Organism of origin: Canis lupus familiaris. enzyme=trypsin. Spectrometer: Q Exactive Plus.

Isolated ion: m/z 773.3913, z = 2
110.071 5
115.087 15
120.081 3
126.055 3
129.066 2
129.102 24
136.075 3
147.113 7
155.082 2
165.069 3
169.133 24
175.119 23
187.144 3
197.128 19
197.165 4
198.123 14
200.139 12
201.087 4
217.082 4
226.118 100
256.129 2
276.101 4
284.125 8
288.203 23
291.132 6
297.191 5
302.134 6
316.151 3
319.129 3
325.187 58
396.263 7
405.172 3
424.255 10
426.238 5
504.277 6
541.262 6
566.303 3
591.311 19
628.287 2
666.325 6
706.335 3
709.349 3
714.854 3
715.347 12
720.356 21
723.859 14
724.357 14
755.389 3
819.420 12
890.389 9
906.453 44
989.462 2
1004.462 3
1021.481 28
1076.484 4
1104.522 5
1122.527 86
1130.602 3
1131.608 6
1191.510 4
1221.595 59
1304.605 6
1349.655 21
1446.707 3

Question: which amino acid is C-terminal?
R, arginine.

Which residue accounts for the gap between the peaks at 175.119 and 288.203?
The observed gap, 113.084, agrees with the residue mass of leucine or isoleucine (L/I), 113.084.

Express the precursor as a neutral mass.
(m/z − 1.00728) × 2 = 1544.768 Da.

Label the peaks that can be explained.
y1 175.119
y2 288.203
y4 504.277
y5 591.311
y6 720.356
y7 819.420
y8 906.453
y9 1021.481
y10 1122.527
y11 1221.595
y12 1349.655
y13 1446.707
y13^2 723.859
b2 197.128
b3 325.187
b4 424.255
y9-17 1004.462
y10-18 1104.522
y12-18^2 666.325
y13-18^2 714.854
y13-17^2 715.347
b7-18 709.349
a2 169.133
a3 297.191
a4 396.263
int(PQ-28) 198.123
int(TD) 217.082
int(PQ) 226.118
int(DSV-18) 284.125
int(DSV) 302.134
int(VTD) 316.151
int(PQVT) 426.238
int(PQVTD) 541.262
y13^2 isotope 724.357

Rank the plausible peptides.
1. VPQVTDSVESSELR - 0.99

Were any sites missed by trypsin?
No.